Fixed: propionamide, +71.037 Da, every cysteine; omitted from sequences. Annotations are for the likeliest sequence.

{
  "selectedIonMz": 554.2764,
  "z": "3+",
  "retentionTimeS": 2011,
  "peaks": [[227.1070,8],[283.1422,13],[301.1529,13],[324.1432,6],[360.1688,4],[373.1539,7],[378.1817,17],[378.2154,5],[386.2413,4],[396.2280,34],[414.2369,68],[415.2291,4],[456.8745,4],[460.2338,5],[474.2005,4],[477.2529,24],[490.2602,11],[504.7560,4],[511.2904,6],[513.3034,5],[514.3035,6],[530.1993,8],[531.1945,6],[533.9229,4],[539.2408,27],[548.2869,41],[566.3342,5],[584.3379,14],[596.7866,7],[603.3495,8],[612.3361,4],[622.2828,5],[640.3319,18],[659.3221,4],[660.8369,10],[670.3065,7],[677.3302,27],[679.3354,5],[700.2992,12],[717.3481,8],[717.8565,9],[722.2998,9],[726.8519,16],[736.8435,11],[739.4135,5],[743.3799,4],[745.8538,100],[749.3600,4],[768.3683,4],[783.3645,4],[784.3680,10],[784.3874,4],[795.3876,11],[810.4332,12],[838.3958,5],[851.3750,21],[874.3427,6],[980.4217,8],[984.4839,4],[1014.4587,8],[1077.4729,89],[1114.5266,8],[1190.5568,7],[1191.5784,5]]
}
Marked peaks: y3 +CGK at 378.1817, y4 +V at 477.2529, y5 +A at 548.2869, y6 +E at 677.3302, y7 +C at 851.3750, y8 +E at 980.4217, y9 +P at 1077.4729, y9^2 at 539.2408, y10 +L at 1190.5568, y12^2 +DK at 717.3481, y13^2 +G at 745.8538, y14^2 +V at 795.3876, b6 at 584.3379, b8 +PE at 810.4332, b9 +C at 984.4839, y3-H2O at 360.1688, y6-H2O at 659.3221, y13-H2O^2 at 736.8435, b6-H2O at 566.3342, internal GDK at 301.1529, internal GDKL at 414.2369, internal CEAV at 474.2005, internal PECEAV at 700.2992
Sequence: AVGDKLPECEAVCGK (prob. 0.99)
Chemical formula: C69H117N19O24S2 | Precursor mass error: +6.8 ppm | Matched intensity: 64% | Cleavages seen: 11 of 14 | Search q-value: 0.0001

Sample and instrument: Organism: Homo sapiens. Experimental condition: material: cerebral cortex; clinical group: Alzheimer disease; extract: sarkosyl-insoluble fraction. The proteins underwent trypsin digestion. Acquisition was done on timsTOF Pro.